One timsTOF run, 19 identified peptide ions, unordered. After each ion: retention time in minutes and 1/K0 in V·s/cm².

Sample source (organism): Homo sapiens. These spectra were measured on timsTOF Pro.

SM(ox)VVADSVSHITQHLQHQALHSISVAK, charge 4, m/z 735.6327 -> 1/K0 0.965, RT 60.6 min
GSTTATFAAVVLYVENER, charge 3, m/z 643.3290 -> 1/K0 0.926, RT 92.2 min
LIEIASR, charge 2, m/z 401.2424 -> 1/K0 0.770, RT 35.0 min
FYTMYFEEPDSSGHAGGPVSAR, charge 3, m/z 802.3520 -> 1/K0 0.962, RT 60.5 min
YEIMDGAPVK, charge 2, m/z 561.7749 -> 1/K0 0.880, RT 45.8 min
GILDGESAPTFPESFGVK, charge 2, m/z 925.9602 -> 1/K0 1.112, RT 80.5 min
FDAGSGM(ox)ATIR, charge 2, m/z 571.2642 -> 1/K0 0.877, RT 31.5 min
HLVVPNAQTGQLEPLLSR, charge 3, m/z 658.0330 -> 1/K0 0.880, RT 63.2 min
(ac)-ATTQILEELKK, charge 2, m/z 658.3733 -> 1/K0 0.962, RT 31.1 min
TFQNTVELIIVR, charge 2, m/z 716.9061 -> 1/K0 0.992, RT 76.0 min
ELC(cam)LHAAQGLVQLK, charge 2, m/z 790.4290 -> 1/K0 1.149, RT 59.2 min
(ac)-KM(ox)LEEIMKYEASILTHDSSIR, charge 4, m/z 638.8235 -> 1/K0 0.896, RT 57.5 min
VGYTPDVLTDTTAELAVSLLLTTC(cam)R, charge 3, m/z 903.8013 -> 1/K0 1.097, RT 111.9 min
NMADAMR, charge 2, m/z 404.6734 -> 1/K0 0.761, RT 21.3 min
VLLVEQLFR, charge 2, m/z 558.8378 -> 1/K0 0.893, RT 83.5 min
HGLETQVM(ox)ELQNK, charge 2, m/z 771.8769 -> 1/K0 1.022, RT 34.8 min
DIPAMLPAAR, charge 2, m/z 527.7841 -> 1/K0 0.833, RT 57.4 min
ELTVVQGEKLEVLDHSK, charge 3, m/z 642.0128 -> 1/K0 0.930, RT 50.9 min
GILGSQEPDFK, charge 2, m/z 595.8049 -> 1/K0 0.901, RT 50.8 min